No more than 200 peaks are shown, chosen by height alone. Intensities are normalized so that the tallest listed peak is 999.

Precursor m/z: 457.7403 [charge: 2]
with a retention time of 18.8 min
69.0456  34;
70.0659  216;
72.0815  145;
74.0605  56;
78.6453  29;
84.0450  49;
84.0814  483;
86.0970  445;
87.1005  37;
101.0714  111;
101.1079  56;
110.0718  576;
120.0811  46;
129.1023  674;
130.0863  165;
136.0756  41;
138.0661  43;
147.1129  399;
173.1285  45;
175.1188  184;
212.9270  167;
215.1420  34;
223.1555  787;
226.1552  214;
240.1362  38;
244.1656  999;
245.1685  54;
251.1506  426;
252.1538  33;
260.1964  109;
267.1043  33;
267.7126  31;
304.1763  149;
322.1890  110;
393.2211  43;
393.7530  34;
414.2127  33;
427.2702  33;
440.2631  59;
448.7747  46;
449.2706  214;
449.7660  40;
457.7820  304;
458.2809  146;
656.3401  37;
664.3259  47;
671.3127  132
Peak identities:
mz,ion
147.1129,y(1)
244.1656,y(2)
664.3259,y(6)
251.1506,b(2)
322.1890,b(3)
393.2211,b(4)
671.3127,b(6)
129.1023,y(1)-H2O
130.0863,y(1)-NH3
226.1552,y(2)-H2O
304.1763,b(3)-H2O
223.1555,a(2)
70.0659,P immonium
84.0814,K-NH3 immonium
86.0970,L/I immonium
101.1079,K immonium
110.0718,H immonium
136.0756,Y immonium
87.1005,L/I immonium 13C
245.1685,y(2) 13C
252.1538,b(2) 13C
Shortlist:
  HIAAYDPK (prob. 0.98)
Molecular formula: C42H63N11O12 | Mass error: +0.3 ppm | Bond coverage: 5 of 7 | Order taken from the database: H1-I2, Y5-D6

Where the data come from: Sample species: Dreissena polymorpha. The digestion used trypsin. Instrument | Q Exactive HF.